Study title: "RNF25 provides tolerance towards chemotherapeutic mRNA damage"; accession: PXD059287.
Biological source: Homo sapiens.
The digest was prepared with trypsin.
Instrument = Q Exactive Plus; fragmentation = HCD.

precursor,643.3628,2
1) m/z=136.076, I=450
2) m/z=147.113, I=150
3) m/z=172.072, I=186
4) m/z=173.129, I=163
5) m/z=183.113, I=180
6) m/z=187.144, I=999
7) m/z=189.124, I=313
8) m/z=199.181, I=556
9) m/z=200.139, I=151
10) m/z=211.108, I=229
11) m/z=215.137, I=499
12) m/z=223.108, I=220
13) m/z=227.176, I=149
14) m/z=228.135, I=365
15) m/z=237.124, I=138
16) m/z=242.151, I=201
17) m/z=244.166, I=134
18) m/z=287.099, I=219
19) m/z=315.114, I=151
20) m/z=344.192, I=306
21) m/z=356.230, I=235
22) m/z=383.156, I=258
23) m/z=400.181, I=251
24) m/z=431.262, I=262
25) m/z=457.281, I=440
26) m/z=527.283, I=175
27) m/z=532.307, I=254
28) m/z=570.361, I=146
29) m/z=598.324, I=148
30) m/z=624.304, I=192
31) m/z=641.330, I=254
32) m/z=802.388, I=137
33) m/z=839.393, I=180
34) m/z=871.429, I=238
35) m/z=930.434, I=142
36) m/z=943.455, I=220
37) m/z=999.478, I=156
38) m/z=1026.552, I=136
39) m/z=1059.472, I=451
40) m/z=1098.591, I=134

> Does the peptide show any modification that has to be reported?
Affirmative: a diglycine remnant of ubiquitin on K9.

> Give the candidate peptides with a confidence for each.
INGDLQITK(gg)LG - 99%

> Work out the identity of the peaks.
y2 = 189.12, a2 = 200.14, b2-NH3 = 211.11, b2 = 228.14, internal NGD = 287.10, b4-NH3 = 383.16, b4 = 400.18, y3 = 431.26, internal ITK(gg) = 457.28, y4 = 532.31, internal ITK(gg)L = 570.36, b6-NH3 = 624.30, b6 = 641.33